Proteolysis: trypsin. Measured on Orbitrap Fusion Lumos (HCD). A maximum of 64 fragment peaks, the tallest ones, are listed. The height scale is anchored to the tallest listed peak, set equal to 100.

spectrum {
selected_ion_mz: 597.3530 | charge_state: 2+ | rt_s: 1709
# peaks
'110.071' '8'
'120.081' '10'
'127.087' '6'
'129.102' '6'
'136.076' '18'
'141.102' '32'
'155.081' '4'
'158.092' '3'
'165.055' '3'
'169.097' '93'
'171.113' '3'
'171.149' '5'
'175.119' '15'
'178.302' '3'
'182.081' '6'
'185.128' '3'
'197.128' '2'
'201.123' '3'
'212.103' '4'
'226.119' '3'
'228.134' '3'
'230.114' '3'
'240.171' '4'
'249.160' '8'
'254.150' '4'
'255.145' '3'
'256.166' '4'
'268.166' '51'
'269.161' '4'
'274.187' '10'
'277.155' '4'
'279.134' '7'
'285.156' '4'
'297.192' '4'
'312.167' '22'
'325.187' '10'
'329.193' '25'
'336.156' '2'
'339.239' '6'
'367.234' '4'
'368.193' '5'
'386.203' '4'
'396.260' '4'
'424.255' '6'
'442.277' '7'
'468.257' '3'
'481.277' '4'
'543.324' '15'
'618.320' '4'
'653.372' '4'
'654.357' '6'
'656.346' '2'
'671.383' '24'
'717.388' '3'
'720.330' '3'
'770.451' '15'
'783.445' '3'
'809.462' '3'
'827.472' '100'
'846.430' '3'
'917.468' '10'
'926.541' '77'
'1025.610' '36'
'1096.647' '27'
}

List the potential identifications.
PAVVGVQTLPGR
Match confidence: secure, 99%

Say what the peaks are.
y_8 at 827.472, b_2 at 169.097, y_9 at 926.541, b_3 at 268.166, y_10 at 1025.610, a_2 at 141.102, y_11 at 1096.647, y_3 at 329.193, y_6 at 671.383, y_3-NH3 at 312.167, y_7 at 770.451, y_5 at 543.324, y_1 at 175.119, y_4 at 442.277, a_4 at 339.239, b_5 at 424.255, y_6-NH3 at 654.357, PG-CO internal at 127.087, a_5 at 396.260, GVQT internal at 386.203, QT-H2O internal at 212.103, a_3 at 240.171, VVG internal at 256.166, PG internal at 155.081, y_6-H2O at 653.372, GVQ internal at 285.156, b_4 at 367.234, QT internal at 230.114, AV internal at 171.113, y_1-NH3 at 158.092, y_8-H2O at 809.462, VQ internal at 228.134